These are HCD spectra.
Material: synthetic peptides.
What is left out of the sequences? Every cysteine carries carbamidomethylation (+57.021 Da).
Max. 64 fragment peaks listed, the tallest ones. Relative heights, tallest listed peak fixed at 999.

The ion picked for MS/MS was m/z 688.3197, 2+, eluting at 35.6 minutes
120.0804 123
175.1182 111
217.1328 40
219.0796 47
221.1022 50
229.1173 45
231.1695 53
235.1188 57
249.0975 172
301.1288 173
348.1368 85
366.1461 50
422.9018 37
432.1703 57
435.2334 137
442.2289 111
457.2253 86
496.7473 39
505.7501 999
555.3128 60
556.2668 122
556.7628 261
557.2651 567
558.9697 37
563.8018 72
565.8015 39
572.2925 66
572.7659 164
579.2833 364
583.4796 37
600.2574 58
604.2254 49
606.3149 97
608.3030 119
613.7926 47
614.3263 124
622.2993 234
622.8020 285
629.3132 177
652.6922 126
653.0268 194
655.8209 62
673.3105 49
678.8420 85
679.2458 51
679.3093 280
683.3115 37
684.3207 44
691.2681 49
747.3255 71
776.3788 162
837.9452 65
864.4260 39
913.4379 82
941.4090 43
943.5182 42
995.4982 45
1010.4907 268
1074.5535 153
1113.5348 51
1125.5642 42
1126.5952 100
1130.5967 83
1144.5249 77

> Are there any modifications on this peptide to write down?
The answer is no.

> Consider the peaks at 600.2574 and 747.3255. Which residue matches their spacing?
Gap: 147.0681 | Match: phenylalanine (F) | Residue mass: 147.0684

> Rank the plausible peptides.
MSFPHFGHPYR
P(correct): 0.99

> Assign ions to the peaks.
[(175.1182, "y1+"), (435.2334, "y3+"), (572.2925, "y4+"), (629.3132, "y5+"), (776.3788, "y6+"), (913.4379, "y7+"), (457.2253, "y7++"), (1010.4907, "y8+"), (505.7501, "y8++"), (579.2833, "y9++"), (622.8020, "y10++"), (219.0796, "b2+"), (366.1461, "b3+"), (600.2574, "b5+"), (747.3255, "b6+"), (941.4090, "b8+"), (613.7926, "y10-H2O++"), (348.1368, "b3-H2O+"), (679.3093, "precursor-H2O++"), (235.1188, "internal PH"), (120.0804, "Imm-F")]

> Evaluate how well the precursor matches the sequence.
The theoretical value, m/z 688.3219, yields a relative error of -3.1 ppm.